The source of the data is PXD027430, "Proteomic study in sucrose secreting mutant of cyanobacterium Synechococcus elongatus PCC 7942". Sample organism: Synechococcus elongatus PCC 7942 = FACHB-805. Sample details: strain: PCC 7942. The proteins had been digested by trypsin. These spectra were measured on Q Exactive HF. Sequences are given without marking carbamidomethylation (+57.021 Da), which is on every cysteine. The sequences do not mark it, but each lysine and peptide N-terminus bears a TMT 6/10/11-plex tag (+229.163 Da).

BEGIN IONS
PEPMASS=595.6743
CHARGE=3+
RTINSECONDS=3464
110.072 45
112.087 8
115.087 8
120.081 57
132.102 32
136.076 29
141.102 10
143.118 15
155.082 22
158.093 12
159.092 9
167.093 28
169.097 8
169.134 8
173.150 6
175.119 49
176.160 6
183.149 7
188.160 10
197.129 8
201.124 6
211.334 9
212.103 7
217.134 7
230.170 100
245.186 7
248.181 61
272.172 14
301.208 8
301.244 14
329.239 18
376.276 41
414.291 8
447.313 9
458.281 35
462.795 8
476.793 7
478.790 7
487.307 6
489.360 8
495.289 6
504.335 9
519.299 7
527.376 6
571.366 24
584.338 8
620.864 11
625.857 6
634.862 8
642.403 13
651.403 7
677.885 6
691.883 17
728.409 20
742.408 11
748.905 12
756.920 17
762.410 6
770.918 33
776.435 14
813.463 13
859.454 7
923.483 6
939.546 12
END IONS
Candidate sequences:
1. VELATGRPNTNTGLL 99%
PTMs: only the fixed ones; Theoretical neutral mass: 1783.9995 Da; Precursor mass error: +0.9 ppm; Backbone bonds with an ion: 11 of 14; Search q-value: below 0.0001
Fragment ions: 112.087 Imm-R-NH3 | 132.102 y1+ | 230.170 cleaved tag | 245.186 y2+ | 301.244 a1+ | 329.239 b1+ | 458.281 b2+ | 478.790 b7++ | 571.366 b3+ | 584.338 b9++ | 625.857 b10-H2O++ | 634.862 b10++ | 642.403 b4+ | 691.883 b11++ | 742.408 b12++ | 762.410 b13-NH3++ | 770.918 b13++ | 939.546 b7-NH3+